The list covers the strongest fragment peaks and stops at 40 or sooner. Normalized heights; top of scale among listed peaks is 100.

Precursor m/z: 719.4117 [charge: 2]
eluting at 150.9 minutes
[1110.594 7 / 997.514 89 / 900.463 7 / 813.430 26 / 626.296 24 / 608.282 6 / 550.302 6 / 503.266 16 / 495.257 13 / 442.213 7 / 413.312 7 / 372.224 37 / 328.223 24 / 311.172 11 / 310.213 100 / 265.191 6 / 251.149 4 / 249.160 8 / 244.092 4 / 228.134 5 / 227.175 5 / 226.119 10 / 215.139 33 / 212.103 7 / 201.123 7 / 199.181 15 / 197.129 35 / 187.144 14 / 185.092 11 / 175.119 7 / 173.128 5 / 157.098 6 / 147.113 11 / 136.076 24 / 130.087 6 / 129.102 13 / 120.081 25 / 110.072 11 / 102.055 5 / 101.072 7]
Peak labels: y(1) +K at 147.113 | y(3) +PQ at 372.224 | y(4) +M at 503.266 | y(7) +PNV at 813.430 | y(8) +S at 900.463 | y(9) +P at 997.514 | y(10) +I at 1110.594 | b(2) +IT at 215.139 | b(3) +I at 328.223 | y(1)-H2O at 129.102 | y(1)-NH3 at 130.087 | b(2)-H2O at 197.129 | b(3)-H2O at 310.213 | a(2) at 187.144 | int PS-CO at 157.098 | int PS at 185.092 | int II-CO at 199.181 | int PN at 212.103 | int PQ at 226.119 | int II at 227.175 | int PNV at 311.172 | int PNVM at 442.213 | int PSPNV at 495.257 | int PSPNVM at 626.296 | immonium Q at 101.072
Possible identities:
1) ITIIPSPNVMPQK | 0.99
Calculated monoisotopic mass: 1436.8061 Da; From protein: Filamin-A-interacting protein 1 (FILIP1, Q7Z7B0); Position in protein: 952-964; Taxon: Homo sapiens; Precursor neutral mass: 1436.809 Da; Order not shown by the fragments: I1-T2, P7-V9, P11-Q12

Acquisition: The sample was sourced from Homo sapiens. Sample conditions: material: cell line; strain: JHOS4. Peptides were generated by digestion with trypsin. The data were collected using HCD fragmentation.